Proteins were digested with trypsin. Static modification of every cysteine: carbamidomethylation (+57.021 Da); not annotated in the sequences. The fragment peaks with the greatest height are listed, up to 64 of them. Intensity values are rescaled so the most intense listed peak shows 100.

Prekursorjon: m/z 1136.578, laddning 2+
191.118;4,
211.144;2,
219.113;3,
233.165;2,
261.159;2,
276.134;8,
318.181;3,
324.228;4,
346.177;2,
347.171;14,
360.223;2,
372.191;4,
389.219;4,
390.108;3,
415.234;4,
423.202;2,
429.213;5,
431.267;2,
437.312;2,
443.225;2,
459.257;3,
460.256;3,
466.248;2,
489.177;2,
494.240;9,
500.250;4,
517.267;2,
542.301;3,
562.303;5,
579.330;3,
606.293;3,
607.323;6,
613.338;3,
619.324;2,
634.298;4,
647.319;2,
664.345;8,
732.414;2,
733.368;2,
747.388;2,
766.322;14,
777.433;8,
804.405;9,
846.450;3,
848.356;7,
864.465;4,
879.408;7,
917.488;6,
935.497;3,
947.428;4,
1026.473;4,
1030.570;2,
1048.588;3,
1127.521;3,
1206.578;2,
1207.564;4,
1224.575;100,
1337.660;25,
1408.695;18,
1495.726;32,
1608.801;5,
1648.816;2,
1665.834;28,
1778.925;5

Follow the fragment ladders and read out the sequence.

Precursor neutral mass is 2271.141 Da (m/z 1136.578, charge state 2+).

y ladder (C-terminus first), start = water + proton (19.018):
y 606.293: +587.275 = a stretch that the mass alone does not identify
y 766.322: +160.029 = C(+57.02)
y 879.408: +113.086 = L/I
y 1026.473: +147.065 = F
y 1127.521: +101.048 = T
y 1224.575: +97.054 = P
y 1337.660: +113.085 = L/I
y 1408.695: +71.035 = A
y 1495.726: +87.031 = S
y 1608.801: +113.075 = L/I
y 1665.834: +57.033 = G
y 1778.925: +113.091 = L/I
What is left from the last y ion to MH+: 493.22 = a stretch that the mass alone does not identify

Starting from a proton (1.007), the b series reads from the N-terminus:
b2 219.113: +218.106 = a gap (could be A + F, in either order)
b3 347.171: +128.058 = Q
b4 494.240: +147.069 = F
b5 607.323: +113.083 = L/I
b6 664.345: +57.022 = G
b7 777.433: +113.088 = L/I
b8 864.465: +87.032 = S
b9 935.497: +71.032 = A
b10 1048.588: +113.091 = L/I

What the steps support is [gap 218.106]QFLGLSALPTFLC[gap 587.275]; they leave the rest open. Read L as L or I.

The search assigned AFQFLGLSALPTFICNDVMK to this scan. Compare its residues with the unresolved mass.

218.106: AF, 218.106 by calculation
587.275: NDVMK, 587.274 by calculation
The whole peptide comes to 2271.143 Da, against 2271.141 measured.

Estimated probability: 99%
Fragment matches: 191.118 a2; 211.144 internal LP; 219.113 b2; 233.165 internal FL-CO; 261.159 internal FL; 276.134 internal FQ; 318.181 internal FLG; 346.177 internal PTF; 347.171 b3; 389.219 internal QFL; 390.108 internal CND; 423.202 internal FQF; 431.267 internal FLGL; 459.257 internal LPTF; 466.248 a4; 489.177 internal CNDV; 494.240 b4; 579.330 a5; 606.293 y5; 607.323 b5; 647.319 b6-NH3; 664.345 b6; 766.322 y6; 777.433 b7; 846.450 b8-H2O; 864.465 b8; 879.408 y7; 917.488 b9-H2O; 935.497 b9; 1026.473 y8; 1030.570 b10-H2O; 1048.588 b10; 1127.521 y9; 1224.575 y10; 1337.660 y11; 1408.695 y12; 1495.726 y13; 1608.801 y14; 1648.816 y15-NH3; 1665.834 y15; 1778.925 y16